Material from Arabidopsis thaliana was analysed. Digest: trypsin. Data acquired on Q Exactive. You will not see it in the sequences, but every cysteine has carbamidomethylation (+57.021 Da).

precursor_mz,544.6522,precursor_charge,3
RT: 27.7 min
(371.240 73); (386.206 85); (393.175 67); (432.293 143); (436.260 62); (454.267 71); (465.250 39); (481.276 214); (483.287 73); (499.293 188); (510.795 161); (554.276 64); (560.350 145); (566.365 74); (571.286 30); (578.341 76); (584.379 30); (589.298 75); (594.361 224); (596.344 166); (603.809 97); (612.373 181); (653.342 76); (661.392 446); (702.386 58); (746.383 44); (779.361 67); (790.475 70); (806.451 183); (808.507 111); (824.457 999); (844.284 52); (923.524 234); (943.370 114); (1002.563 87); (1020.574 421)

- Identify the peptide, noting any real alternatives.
  EKQLLPVYTQIATK
Reliability: very strong, 99%
Other candidates: none

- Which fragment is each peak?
  432.29: y4 | 560.35: y5 | 661.39: y6 | 824.46: y7 | 923.52: y8 | 1020.57: y9 | 510.80: y9^2 | 386.21: b3 | 499.29: b4 | 612.37: b5 | 808.51: b7 | 806.45: y7-H2O | 1002.56: y9-H2O | 481.28: b4-H2O | 594.36: b5-H2O | 790.48: b7-H2O | 584.38: a5 | 589.30: int. PVYTQ | 702.39: int. PVYTQI

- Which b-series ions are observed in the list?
  b3, b4, b5 and b7.

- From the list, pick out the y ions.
  y4, y5, y6, y7, y8 and y9.

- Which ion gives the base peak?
  The annotation at m/z 824.457 is y7, which stands for the last 7 residues (YTQIATK), charge 1+.

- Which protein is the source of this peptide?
  Acetyl-CoA carboxylase 2 (ACC2, F4I1L3), residues 2189 to 2202 (shared; other genes: 4).